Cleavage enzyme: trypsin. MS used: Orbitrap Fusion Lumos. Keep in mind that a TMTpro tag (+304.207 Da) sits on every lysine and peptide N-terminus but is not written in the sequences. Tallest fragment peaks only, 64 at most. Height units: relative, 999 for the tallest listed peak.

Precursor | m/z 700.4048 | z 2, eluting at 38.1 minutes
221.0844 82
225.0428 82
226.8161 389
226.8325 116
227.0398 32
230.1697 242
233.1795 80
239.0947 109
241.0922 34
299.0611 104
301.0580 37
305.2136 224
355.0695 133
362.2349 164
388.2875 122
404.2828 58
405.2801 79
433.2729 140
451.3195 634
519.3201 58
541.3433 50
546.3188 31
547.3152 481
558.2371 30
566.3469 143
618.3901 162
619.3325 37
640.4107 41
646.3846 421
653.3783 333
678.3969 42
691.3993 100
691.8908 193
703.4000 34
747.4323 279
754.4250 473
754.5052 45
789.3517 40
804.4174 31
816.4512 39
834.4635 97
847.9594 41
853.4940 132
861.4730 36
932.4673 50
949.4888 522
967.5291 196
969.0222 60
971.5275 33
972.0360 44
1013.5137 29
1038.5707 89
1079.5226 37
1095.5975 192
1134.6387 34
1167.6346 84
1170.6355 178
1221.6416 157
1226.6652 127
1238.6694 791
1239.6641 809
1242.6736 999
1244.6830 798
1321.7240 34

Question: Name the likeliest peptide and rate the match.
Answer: GANVTSDK
ID confidence: 99%

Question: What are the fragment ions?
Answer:
intact tag: 305.2136
b1: 362.2349
a2: 405.2801
b2: 433.2729
y1: 451.3195
a3: 519.3201
b3: 547.3152
y2: 566.3469
a4: 618.3901
b4: 646.3846
y3: 653.3783
p-H2O(2+): 691.3993
p-NH3(2+): 691.8908
b5: 747.4323
y4: 754.4250
b6-H2O: 816.4512
b6: 834.4635
y5: 853.4940
b7-NH3: 932.4673
b7: 949.4888
y6: 967.5291
y7: 1038.5707